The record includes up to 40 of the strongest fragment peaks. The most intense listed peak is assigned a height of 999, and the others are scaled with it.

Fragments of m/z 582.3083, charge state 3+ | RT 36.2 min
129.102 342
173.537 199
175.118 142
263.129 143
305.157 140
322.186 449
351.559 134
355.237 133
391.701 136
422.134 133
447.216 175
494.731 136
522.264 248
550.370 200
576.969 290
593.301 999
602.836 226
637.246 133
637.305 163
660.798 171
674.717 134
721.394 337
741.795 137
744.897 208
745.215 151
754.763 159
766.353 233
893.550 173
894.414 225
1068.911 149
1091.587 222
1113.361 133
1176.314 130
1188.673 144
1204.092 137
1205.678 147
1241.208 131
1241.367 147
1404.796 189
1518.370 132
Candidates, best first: {"QQFHLEQLKAAEFR": "99%"}
PTMs: none
Calculated mass: 1743.9057 Da
Mass error: -1.5 ppm
Matched intensity: 46%
Bonds covered: 8 of 13
Precursor neutral mass: 1743.903 Da
Stretches of unproven order: F3-H4, E6-L8, A11-E12
Assignments: 175.118 y1, 305.157 y2-NH3, 322.186 y2, 447.216 b7-H2O++, 522.264 y4, 593.301 y5, 602.836 y10++, 637.305 b5-NH3, 721.394 y6, 744.897 y12++, 766.353 b6-NH3, 894.414 b7-NH3, 1091.587 y9

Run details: The sample was digested using trypsin. Data were collected on Orbitrap Fusion.